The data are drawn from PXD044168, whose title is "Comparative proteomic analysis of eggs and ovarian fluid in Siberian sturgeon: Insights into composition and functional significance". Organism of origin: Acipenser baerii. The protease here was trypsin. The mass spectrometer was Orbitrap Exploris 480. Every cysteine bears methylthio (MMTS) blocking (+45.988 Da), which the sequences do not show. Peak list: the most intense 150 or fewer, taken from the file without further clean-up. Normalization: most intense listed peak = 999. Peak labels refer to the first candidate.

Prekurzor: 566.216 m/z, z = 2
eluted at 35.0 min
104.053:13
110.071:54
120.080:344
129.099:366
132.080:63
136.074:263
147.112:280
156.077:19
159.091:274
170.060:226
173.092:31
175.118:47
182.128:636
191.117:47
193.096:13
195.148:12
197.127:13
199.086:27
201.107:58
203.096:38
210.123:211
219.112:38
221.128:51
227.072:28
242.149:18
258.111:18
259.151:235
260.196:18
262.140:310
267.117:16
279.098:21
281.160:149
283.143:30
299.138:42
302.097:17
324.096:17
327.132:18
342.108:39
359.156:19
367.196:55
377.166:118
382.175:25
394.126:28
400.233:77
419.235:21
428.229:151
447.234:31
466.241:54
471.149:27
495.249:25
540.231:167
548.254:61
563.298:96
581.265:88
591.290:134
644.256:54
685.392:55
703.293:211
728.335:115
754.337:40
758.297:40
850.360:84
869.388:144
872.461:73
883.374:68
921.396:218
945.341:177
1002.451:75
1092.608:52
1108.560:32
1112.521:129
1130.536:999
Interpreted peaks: 147.112 [y1], 367.196 [y3], 495.249 [y4], 644.256 [y5], 945.341 [y8], 136.074 [imm. Y], 159.091 [imm. W]
Candidates, best first:
* WGDECQGYK	fairly high
Modifications: only the fixed ones
Molecular formula: C48H66N12O16S2
Calculated mass: 1130.4161 Da
Matched intensity: 14%
Bonds covered: 5 of 8
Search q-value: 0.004
Protein match: Vitellogenin (EOD39_12989, A0A662YPP2)
Location: 1231-1239
Observed mass: 1130.417 Da
Peptide ends: one end was not made by the enzyme